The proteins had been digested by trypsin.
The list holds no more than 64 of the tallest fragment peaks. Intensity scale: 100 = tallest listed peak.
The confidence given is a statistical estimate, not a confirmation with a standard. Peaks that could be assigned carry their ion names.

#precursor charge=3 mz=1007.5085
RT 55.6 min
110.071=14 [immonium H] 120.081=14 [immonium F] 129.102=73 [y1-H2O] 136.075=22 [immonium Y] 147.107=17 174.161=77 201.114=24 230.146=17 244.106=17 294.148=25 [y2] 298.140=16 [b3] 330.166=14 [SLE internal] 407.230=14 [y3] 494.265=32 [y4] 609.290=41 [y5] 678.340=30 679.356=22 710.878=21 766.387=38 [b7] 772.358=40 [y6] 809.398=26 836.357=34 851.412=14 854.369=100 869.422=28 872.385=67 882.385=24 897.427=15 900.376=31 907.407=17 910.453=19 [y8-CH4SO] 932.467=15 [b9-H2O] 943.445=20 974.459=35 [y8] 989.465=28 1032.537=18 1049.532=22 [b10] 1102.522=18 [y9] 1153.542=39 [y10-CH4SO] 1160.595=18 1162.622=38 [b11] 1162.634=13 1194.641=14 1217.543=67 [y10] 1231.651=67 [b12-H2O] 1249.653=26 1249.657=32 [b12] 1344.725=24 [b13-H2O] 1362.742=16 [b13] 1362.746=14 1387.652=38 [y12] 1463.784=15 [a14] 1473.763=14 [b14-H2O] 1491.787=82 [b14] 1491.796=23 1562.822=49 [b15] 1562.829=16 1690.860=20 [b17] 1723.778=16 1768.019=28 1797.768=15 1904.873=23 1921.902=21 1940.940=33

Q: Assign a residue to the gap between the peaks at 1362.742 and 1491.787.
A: The step is 129.045; glutamate (E) has residue mass 129.043 and matches it.

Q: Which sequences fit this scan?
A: APEALFHPSVLSLEAAGIDQTTYN[Deamidated]SIM[Oxidation]K
Estimated probability: 0.90
Competing matches: -